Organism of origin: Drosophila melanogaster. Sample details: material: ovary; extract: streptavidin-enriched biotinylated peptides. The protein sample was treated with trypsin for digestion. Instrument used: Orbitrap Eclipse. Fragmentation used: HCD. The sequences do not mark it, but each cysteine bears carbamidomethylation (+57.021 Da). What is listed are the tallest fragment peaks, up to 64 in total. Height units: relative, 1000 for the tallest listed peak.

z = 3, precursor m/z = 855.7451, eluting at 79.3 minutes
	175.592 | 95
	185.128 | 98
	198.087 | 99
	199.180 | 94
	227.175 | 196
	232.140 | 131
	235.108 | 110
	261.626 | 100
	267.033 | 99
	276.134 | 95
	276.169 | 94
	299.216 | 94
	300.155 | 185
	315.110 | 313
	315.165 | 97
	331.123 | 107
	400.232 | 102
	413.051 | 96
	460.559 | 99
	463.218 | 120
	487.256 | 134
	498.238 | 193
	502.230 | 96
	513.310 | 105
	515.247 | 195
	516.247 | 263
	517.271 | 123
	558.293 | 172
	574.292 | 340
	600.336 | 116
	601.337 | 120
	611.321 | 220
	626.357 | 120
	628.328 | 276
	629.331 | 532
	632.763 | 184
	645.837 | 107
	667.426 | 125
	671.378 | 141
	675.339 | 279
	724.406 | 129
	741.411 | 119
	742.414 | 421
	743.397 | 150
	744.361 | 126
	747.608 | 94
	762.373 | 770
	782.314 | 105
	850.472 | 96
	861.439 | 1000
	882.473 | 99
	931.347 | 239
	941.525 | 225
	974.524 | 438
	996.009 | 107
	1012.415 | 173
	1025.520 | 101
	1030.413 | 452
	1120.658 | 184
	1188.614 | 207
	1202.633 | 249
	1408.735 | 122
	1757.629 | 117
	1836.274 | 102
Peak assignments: 232.140: y2+ +GR, 517.271: y5+ +EGV, 574.292: y6+ +G, 675.339: y7+ +T, 762.373: y8+ +S, 861.439: y9+ +V, 974.524: y10+ +I, 1188.614: y12+ +DV, 931.347: b7+, 1030.413: b8+ +V, 744.361: y8-H2O+, 300.155: internal-AID, 463.218: internal-EVYA
Candidate: CTFETYEVYAIDVIVSTGEGVGR 99%
PTMs: only the fixed ones
Elemental formula: C113H173N27O39S
Explained intensity: 36%
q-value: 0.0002